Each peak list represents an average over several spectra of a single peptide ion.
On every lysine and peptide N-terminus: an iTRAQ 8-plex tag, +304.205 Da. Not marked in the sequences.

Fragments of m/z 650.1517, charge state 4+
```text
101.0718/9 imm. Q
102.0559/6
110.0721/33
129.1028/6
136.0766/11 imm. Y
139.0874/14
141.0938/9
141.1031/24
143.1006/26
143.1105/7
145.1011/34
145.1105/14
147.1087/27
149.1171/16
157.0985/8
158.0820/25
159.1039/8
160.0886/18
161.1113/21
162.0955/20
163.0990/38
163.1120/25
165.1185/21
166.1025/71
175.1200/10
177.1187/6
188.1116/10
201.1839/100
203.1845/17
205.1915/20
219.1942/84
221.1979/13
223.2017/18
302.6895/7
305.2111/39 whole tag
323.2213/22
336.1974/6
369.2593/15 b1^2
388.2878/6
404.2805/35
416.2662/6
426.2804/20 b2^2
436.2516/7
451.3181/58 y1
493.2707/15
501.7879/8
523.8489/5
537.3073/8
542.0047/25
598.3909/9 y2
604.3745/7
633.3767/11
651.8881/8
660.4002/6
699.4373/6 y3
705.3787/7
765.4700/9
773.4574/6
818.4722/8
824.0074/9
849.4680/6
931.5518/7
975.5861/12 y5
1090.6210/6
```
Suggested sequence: KNPQKNLYTFK, 0.90
Mods: only the fixed ones | Theoretical neutral mass: 2596.5776 Da | Cleavages seen: 6 of 10 | Source protein: Acid stress chaperone HdeB (hdeB, P0AET2) | Organism: Escherichia coli | Residues whose order the peaks leave open: P3-N6, L7-Y8

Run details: The origin of the sample is Escherichia coli. Dissociation method: HCD.